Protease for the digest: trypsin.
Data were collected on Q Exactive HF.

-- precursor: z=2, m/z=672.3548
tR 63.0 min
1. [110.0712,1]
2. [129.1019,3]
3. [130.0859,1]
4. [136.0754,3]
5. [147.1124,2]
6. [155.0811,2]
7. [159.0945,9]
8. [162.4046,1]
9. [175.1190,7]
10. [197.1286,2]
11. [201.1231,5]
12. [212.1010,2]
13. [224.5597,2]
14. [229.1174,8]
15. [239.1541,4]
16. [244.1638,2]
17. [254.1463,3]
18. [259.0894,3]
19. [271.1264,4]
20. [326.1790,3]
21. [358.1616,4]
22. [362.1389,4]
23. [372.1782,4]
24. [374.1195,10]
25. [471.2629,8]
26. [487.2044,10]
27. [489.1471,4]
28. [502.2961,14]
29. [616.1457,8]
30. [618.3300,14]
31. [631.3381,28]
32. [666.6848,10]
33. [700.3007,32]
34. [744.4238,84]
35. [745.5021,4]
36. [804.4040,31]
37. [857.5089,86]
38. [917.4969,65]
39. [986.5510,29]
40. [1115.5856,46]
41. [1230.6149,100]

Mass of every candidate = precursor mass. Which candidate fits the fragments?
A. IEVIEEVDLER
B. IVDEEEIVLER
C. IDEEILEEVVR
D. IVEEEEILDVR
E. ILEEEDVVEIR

Option C, IDEEILEEVVR. Series b and y, matched ions: 3 for A, 2 for B, 11 for C, 4 for D and 2 for E.

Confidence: 99%
Peak annotations: 175.1190 (y1); 201.1231 (a2); 229.1174 (b2); 358.1616 (b3); 372.1782 (int(EEI)); 374.1195 (int(DEE)); 487.2044 (b4); 502.2961 (y4); 631.3381 (y5); 744.4238 (y6); 857.5089 (y7); 986.5510 (y8); 1115.5856 (y9); 1230.6149 (y10)